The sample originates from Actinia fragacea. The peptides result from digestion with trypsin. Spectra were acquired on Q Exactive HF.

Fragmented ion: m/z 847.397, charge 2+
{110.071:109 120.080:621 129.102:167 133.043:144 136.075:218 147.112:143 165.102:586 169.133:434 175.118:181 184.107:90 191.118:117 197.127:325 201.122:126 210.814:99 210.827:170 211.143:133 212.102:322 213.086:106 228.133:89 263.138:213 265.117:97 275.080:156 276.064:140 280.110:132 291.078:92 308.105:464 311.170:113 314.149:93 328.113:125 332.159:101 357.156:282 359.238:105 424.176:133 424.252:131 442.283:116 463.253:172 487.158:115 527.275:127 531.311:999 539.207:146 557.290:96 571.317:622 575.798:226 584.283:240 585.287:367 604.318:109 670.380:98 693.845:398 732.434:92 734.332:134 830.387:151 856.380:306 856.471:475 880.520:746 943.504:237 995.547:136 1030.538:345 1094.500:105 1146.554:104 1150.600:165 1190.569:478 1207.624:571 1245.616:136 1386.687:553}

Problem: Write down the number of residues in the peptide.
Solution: It contains 15 residues.

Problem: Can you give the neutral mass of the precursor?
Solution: In daltons, 1692.779, from (m/z − 1.00728) × 2.

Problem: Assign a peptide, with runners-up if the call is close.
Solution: C(+57.02)DPNPDDPLVPDIAR
Confidence in the match: firm
Runners-up: none

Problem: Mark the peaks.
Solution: 133.04 [a1], 175.12 [y1], 276.06 [b2], 359.24 [y3], 487.16 [b4], 571.32 [y5], 604.32 [y11++], 670.38 [y6], 880.52 [y8], 995.55 [y9], 1207.62 [y11]